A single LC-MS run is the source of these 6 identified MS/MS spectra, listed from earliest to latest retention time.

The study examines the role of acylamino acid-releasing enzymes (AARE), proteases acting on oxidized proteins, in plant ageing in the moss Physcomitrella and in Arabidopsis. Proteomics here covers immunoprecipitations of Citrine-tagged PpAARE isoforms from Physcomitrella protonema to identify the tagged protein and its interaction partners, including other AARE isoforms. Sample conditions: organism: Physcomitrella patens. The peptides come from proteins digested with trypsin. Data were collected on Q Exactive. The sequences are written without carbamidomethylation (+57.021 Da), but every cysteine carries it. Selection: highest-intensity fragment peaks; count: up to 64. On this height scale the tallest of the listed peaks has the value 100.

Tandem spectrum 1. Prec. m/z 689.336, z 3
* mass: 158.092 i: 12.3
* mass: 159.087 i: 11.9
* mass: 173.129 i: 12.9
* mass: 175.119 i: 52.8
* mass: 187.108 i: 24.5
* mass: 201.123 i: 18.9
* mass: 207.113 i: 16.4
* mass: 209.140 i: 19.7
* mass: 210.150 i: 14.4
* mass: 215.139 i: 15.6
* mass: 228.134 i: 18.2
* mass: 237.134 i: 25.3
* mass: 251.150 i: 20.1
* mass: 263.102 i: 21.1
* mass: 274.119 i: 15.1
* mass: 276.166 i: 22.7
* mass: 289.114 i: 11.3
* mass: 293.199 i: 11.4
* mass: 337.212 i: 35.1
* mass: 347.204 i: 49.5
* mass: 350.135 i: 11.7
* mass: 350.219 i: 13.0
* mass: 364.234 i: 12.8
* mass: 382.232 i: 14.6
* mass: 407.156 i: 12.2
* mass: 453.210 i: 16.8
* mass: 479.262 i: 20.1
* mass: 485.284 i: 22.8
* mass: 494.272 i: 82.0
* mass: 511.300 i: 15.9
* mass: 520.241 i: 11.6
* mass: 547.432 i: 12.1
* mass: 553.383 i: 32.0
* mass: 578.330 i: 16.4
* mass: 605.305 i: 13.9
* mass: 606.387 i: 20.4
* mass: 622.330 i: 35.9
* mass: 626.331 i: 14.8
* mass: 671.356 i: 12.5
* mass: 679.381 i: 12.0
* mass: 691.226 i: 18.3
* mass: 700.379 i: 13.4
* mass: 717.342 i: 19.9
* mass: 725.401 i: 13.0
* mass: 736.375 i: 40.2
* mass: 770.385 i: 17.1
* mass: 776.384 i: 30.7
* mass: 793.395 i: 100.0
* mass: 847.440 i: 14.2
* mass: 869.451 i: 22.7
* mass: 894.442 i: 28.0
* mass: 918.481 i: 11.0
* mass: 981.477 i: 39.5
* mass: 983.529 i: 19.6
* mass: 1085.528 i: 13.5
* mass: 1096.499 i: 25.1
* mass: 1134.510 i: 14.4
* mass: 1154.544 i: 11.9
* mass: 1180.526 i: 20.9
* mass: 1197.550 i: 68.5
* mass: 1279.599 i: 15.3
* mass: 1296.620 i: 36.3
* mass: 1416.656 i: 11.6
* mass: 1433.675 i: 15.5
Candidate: GSFDIIHVTDSTGNQFATR 0.99
Source protein: 40S ribosomal protein S4 (LOC112283111, A9TPQ8)
Position in protein: 203-221
Matched peaks:
| m/z | ion |
|---|---|
| 175.119 | y1 |
| 276.166 | y2 |
| 347.204 | y3 |
| 494.272 | y4 |
| 622.330 | y5 |
| 736.375 | y6 |
| 793.395 | y7 |
| 894.442 | y8 |
| 981.477 | y9 |
| 1096.499 | y10 |
| 1197.550 | y11 |
| 1296.620 | y12 |
| 1433.675 | y13 |
| 717.342 | y13++ |
| 407.156 | b4 |
| 520.241 | b5 |
| 770.385 | b7 |
| 869.451 | b8 |
| 1085.528 | b10 |
| 158.092 | y1-NH3 |
| 605.305 | y5-NH3 |
| 1180.526 | y11-NH3 |
| 1279.599 | y12-NH3 |
| 1416.656 | y13-NH3 |
| 274.119 | b3-H2O |
| 1154.544 | b11-H2O |
| 173.129 | internal VT-CO |
| 201.123 | internal VT |
| 209.140 | internal HV-CO |
| 237.134 | internal HV |
| 251.150 | internal IH |
| 263.102 | internal FD |
| 350.135 | internal SFD |
| 350.219 | internal IHV |
| 364.234 | internal IIH |
| 453.210 | internal HVTD |
| 479.262 | internal DIIH |

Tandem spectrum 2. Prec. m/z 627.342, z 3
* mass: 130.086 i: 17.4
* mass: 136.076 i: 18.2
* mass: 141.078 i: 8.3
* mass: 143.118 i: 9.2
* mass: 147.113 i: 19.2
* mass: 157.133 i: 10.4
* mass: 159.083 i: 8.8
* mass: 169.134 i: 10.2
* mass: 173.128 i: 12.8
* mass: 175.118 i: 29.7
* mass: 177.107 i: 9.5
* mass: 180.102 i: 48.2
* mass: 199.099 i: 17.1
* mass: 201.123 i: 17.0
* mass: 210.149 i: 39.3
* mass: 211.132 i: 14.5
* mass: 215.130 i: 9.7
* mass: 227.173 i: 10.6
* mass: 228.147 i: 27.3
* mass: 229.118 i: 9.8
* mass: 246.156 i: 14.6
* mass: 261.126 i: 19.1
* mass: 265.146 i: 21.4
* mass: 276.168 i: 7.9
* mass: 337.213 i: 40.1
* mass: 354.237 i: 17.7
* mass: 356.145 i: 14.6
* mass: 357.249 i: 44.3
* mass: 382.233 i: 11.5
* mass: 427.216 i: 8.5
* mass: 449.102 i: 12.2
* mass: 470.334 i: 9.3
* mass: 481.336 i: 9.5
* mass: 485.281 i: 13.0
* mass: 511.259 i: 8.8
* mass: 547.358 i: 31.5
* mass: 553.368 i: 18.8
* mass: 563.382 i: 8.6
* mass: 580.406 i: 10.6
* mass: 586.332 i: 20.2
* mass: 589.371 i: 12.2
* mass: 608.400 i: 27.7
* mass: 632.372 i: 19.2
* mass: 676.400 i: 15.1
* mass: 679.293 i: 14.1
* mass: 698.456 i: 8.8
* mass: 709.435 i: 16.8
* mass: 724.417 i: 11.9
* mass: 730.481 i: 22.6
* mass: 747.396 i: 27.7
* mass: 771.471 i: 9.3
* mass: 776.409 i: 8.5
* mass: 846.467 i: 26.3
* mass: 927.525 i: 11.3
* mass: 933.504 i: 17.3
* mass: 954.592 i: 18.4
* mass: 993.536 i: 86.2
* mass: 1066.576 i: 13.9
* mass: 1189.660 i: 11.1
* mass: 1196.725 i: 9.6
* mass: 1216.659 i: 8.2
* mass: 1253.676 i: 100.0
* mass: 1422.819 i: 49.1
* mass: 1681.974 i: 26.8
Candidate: GAQSNPEELLNKEIPLK 0.90
Matched peaks:
| m/z | ion |
|---|---|
| 147.113 | y1 |
| 357.249 | y3 |
| 470.334 | y4 |
| 954.592 | y8 |
| 1196.725 | y10 |
| 1422.819 | y12 |
| 130.086 | y1-NH3 |

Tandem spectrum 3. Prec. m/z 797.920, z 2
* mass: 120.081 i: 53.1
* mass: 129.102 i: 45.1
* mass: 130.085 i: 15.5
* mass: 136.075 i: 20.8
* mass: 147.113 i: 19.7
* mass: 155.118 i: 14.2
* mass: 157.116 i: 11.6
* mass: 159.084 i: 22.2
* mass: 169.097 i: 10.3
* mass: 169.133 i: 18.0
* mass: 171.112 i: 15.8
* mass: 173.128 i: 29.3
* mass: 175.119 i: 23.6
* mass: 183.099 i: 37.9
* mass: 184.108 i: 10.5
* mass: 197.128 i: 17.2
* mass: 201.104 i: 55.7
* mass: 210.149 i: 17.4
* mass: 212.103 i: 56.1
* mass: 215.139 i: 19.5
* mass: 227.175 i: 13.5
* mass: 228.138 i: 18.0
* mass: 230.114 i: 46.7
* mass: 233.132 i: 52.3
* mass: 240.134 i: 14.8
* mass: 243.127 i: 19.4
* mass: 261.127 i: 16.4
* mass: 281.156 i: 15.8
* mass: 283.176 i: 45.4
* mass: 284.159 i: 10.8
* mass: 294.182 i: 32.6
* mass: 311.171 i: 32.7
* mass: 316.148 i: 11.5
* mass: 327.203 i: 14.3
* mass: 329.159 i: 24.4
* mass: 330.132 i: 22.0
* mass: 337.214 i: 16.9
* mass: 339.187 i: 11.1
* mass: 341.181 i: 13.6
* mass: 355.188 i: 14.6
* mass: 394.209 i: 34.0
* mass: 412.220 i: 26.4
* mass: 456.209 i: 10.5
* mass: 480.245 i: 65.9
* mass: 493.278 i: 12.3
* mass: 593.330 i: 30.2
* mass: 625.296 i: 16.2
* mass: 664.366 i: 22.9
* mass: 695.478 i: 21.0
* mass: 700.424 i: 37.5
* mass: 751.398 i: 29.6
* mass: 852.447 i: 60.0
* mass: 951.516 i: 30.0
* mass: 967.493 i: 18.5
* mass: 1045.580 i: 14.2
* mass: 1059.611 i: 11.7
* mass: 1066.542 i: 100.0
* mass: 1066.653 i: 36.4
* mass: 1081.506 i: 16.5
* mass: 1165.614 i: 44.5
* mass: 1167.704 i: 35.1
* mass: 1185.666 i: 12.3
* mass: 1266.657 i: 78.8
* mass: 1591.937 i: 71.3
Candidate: AGTVTVDVTSAIGEFK 0.99
Source protein: Ribosomal protein (LOC112275565, A0A2K1IIF1)
Position in protein: 258-273
Matched peaks:
| m/z | ion |
|---|---|
| 147.113 | y1 |
| 294.182 | y2 |
| 480.245 | y4 |
| 593.330 | y5 |
| 664.366 | y6 |
| 751.398 | y7 |
| 852.447 | y8 |
| 951.516 | y9 |
| 1066.542 | y10 |
| 1165.614 | y11 |
| 1266.657 | y12 |
| 230.114 | b3 |
| 129.102 | y1-H2O |
| 130.085 | y1-NH3 |
| 212.103 | b3-H2O |
| 311.171 | b4-H2O |
| 412.220 | b5-H2O |
| 171.112 | internal IG |
| 316.148 | internal TVD |
| 120.081 | imm F |

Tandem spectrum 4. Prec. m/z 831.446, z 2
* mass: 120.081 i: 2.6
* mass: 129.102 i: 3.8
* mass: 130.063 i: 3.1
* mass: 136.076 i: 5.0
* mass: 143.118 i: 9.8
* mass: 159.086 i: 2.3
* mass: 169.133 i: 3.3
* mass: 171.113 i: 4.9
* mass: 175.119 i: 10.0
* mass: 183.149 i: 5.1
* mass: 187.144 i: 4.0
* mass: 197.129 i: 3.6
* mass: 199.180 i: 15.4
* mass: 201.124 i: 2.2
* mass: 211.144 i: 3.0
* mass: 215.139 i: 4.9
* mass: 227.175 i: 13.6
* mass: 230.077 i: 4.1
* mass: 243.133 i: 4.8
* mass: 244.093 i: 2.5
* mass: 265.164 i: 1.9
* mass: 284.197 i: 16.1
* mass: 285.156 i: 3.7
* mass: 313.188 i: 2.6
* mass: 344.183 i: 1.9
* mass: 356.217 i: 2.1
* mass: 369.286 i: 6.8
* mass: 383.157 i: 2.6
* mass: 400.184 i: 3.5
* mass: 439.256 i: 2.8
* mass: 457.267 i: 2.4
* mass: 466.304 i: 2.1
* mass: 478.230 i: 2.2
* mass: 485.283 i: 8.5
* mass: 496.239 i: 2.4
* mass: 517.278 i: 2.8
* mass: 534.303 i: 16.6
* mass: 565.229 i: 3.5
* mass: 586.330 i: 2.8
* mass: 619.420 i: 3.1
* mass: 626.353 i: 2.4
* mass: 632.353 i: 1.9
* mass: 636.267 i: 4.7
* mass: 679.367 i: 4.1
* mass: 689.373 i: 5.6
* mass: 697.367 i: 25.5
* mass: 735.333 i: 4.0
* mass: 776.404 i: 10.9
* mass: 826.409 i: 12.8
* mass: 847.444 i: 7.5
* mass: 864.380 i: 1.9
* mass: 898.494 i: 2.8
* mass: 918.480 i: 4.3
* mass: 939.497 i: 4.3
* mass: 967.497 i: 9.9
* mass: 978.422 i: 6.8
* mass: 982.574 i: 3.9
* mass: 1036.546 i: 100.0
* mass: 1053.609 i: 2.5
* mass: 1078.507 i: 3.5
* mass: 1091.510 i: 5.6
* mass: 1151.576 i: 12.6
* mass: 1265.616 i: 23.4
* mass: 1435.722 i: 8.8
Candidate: LLGINDPIEYPVYR 0.99
Source protein: Uncharacterized protein (LOC112293626, A0A2K1J972)
Position in protein: 398-411
Matched peaks:
| m/z | ion |
|---|---|
| 175.119 | y1 |
| 534.303 | y4 |
| 697.367 | y5 |
| 826.409 | y6 |
| 939.497 | y7 |
| 1036.546 | y8 |
| 1151.576 | y9 |
| 1265.616 | y10 |
| 1435.722 | y12 |
| 227.175 | b2 |
| 284.197 | b3 |
| 626.353 | b6 |
| 517.278 | y4-NH3 |
| 199.180 | a2 |
| 143.118 | internal LG-CO |
| 169.133 | internal PV-CO |
| 171.113 | internal LG |
| 183.149 | internal PI-CO |
| 197.129 | internal PV |
| 211.144 | internal PI |
| 230.077 | internal ND |
| 243.133 | internal IE |
| 285.156 | internal GIN |
| 400.184 | internal GIND |
| 136.076 | imm Y |
Likely co-fragmented peptide: LTIELINEVACEEK [z=2] - b2 215.139, b4 457.267, y4 565.229, y5 636.267, y6 735.333, y7 864.380, y8 978.422, y9 1091.510

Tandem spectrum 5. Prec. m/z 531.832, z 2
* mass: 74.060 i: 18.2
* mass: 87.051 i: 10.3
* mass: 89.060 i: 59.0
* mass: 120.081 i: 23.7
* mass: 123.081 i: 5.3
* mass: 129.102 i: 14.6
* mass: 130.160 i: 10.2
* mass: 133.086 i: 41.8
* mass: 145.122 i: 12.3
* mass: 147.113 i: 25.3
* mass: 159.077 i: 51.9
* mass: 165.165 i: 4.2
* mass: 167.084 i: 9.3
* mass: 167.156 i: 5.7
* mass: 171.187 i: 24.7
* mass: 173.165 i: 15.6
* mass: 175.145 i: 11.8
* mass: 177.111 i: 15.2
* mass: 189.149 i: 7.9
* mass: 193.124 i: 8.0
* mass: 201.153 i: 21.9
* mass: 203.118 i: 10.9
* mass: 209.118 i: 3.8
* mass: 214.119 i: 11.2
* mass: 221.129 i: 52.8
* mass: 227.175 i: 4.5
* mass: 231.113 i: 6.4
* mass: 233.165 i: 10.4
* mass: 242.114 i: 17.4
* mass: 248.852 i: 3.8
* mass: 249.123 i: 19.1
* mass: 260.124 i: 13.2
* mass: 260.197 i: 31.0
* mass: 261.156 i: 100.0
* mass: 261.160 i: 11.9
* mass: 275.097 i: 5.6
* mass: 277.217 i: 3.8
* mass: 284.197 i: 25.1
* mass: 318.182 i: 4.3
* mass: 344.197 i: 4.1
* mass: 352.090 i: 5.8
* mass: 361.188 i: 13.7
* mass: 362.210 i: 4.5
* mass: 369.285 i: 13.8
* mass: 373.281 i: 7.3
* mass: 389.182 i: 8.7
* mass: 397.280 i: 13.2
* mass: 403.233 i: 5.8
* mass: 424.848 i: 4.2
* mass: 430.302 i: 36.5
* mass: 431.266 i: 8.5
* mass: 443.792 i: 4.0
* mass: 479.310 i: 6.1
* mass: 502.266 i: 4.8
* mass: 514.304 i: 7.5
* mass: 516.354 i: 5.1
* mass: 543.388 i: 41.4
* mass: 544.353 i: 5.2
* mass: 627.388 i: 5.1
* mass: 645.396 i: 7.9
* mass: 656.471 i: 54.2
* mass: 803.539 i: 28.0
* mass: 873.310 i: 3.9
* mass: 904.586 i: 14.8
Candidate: SATFLLGLLK 0.99
Matched peaks:
| m/z | ion |
|---|---|
| 147.113 | y1 |
| 260.197 | y2 |
| 373.281 | y3 |
| 430.302 | y4 |
| 543.388 | y5 |
| 656.471 | y6 |
| 803.539 | y7 |
| 904.586 | y8 |
| 159.077 | b2 |
| 260.124 | b3 |
| 129.102 | y1-H2O |
| 443.792 | y8-H2O++ |
| 479.310 | y9-H2O++ |
| 242.114 | b3-H2O |
| 389.182 | b4-H2O |
| 502.266 | b5-H2O |
| 284.197 | internal LLG |
| 344.197 | internal TFL-H2O |
| 362.210 | internal TFL |
| 397.280 | internal LLGL |
| 431.266 | internal FLLG |
| 74.060 | imm T |
| 120.081 | imm F |

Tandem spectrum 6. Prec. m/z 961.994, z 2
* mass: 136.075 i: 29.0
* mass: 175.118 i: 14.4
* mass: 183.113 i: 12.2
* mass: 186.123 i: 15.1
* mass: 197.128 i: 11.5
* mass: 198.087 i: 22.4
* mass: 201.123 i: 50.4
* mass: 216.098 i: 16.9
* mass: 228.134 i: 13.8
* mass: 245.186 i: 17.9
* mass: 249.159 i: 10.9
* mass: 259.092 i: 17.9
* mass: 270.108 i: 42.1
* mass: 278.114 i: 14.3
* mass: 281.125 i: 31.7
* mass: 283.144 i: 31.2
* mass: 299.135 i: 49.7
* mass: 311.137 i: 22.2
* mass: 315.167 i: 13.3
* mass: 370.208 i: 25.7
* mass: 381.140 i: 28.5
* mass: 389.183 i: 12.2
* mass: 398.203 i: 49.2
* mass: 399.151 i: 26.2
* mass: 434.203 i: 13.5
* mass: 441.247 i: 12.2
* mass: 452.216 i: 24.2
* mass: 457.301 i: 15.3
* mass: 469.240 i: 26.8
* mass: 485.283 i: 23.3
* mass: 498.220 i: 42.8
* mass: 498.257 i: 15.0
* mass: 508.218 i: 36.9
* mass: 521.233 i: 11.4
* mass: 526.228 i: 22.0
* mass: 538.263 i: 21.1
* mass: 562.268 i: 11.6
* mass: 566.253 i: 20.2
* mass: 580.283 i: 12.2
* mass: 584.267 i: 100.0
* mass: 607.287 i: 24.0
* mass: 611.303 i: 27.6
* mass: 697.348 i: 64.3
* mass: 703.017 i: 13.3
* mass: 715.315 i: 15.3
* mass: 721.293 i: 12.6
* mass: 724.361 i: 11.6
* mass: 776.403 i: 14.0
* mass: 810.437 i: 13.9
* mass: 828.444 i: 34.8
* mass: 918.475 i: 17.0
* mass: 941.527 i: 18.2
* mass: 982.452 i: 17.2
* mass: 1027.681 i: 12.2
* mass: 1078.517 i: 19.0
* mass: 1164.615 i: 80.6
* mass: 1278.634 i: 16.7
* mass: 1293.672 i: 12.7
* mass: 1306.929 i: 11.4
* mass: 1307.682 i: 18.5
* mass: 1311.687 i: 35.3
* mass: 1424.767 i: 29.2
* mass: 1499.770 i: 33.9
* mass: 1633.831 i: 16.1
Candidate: FYNTVVEELPSNVADLL 0.90
Source protein: RNA helicase (LOC112283465, A9SGN5)
Position in protein: 397-413
Matched peaks:
| m/z | ion |
|---|---|
| 245.186 | y2 |
| 828.444 | y8 |
| 941.527 | y9 |
| 311.137 | b2 |
| 526.228 | b4 |
| 724.361 | b6 |
| 982.452 | b8 |
| 810.437 | y8-H2O |
| 508.218 | b4-H2O |
| 607.287 | b5-H2O |
| 1078.517 | b9-NH3 |
| 283.144 | a2 |
| 136.075 | imm Y |